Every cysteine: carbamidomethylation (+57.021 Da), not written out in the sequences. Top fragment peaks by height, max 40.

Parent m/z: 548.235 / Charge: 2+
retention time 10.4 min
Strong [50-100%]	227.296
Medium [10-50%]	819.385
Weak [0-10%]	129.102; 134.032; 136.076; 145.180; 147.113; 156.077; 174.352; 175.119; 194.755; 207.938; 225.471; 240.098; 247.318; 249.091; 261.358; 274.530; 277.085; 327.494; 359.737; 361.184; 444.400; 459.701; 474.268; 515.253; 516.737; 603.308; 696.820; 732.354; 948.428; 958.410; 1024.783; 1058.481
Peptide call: M[Oxidation]ESEELADR
Match probability: 0.99
Next best: none
Modified residues: oxidation on M1
Formula: C42H70N12O20S
Bond coverage: 7 of 8
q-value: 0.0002
Protein match: Ectonucleoside triphosphate diphosphohydrolase 1 (ENTPD1, P49961)
Residues: 139-147
Protein's organism: Homo sapiens
Precursor neutral mass: 1094.455 Da
Stretches of unproven order: A7-D8
Peak labels:
m/z 175.119: y1
m/z 249.091: a2
m/z 277.085: b2
m/z 361.184: y3
m/z 474.268: y4
m/z 603.308: y5
m/z 732.354: y6
m/z 819.385: y7
m/z 948.428: y8

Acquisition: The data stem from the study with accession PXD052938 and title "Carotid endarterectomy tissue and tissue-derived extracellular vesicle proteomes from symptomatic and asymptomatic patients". Taxonomy: Homo sapiens. Digestion was done with trypsin. Acquired on Orbitrap Exploris 480 with HCD.